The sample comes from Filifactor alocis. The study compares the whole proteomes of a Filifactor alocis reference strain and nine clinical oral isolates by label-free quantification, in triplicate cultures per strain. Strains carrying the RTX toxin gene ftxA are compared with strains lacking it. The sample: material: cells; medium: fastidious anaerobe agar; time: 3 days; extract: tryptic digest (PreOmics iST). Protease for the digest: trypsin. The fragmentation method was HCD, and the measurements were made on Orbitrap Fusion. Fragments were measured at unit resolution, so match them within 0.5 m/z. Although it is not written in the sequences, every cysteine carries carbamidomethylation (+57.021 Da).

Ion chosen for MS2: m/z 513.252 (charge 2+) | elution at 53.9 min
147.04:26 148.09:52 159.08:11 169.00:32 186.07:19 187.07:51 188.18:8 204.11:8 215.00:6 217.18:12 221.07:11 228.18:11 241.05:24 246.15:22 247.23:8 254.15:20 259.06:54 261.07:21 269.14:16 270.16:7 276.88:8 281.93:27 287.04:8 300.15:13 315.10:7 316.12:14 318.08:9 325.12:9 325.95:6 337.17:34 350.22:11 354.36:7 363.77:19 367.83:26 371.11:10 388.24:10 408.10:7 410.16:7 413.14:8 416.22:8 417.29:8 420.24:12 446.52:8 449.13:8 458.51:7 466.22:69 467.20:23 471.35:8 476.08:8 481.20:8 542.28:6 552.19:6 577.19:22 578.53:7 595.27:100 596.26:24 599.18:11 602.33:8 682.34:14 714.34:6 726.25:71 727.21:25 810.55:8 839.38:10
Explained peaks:
m/z 147.04: y(1)
m/z 159.08: a(2)
m/z 169.00: b(2)-18
m/z 187.07: b(2)
m/z 228.18: y(2)-18
m/z 246.15: y(2)
m/z 300.15: b(3)
m/z 363.77: y(6)^2
m/z 413.14: b(4)-18
m/z 420.24: y(7)^2
m/z 466.22: y(4)
m/z 467.20: y(4) 13C
m/z 542.28: b(5)-18
m/z 595.27: y(5)
m/z 596.26: y(5) 13C
m/z 599.18: b(6)-18
m/z 726.25: y(6)
m/z 727.21: y(6) 13C
m/z 839.38: y(7)
Possible peptides:
1) EGLMEGYVK - 99%
Mods: none | Theoretical neutral mass: 1024.4899 Da | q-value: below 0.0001 | Organism: Filifactor alocis | Measured neutral mass: 1024.489 Da